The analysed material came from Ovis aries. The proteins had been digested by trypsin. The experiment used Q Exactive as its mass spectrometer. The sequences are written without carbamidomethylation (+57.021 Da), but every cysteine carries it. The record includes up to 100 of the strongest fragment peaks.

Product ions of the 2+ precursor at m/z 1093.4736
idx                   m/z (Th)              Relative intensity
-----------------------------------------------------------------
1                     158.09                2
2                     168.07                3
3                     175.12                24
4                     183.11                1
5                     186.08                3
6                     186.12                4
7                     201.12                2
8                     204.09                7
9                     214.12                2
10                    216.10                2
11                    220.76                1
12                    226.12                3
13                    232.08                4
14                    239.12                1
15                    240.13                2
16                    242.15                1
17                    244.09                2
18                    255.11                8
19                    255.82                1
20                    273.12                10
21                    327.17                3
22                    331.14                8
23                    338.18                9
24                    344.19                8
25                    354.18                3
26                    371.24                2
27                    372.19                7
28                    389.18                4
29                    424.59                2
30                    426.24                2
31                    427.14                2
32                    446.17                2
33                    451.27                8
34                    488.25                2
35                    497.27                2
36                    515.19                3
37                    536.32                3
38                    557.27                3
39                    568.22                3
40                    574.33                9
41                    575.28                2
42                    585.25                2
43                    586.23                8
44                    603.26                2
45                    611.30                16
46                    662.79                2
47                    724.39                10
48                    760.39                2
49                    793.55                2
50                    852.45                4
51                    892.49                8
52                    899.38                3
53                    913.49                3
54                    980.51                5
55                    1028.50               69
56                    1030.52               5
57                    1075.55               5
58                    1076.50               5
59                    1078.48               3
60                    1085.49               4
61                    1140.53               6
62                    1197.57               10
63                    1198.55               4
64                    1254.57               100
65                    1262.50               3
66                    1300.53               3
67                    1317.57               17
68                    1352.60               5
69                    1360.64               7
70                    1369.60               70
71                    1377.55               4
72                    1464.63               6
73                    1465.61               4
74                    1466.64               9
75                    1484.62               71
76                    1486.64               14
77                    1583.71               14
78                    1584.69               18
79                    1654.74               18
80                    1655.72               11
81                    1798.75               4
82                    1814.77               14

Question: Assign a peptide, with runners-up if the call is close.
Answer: GTNVCAVDN[Deamidated]GGCQQLCLYR (99%)

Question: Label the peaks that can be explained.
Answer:
175.12: y1
338.18: y2
451.27: y3
611.30: y4
724.39: y5
852.45: y6
980.51: y7
1140.53: y8
1197.57: y9
1254.57: y10
1369.60: y11
1484.62: y12
1583.71: y13
1654.74: y14
1814.77: y15
273.12: b3
372.19: b4
603.26: b6
158.09: y1-NH3
1352.60: y11-NH3
1466.64: y12-H2O
899.38: y15-NH3^2+
255.11: b3-H2O
354.18: b4-H2O
515.19: b5-NH3
585.25: b6-H2O
586.23: b6-NH3
344.19: a4
186.12: internal NV-CO
214.12: internal NV
216.10: internal TN
232.08: internal CA
242.15: internal QL
331.14: internal VCA
446.17: internal CAVD

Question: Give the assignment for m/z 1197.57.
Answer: The m/z 1197.57 peak is y9, meaning the last 9 residues (GCQQLCLYR), charge 1+.

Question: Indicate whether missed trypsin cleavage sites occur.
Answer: Missed cleavages: none.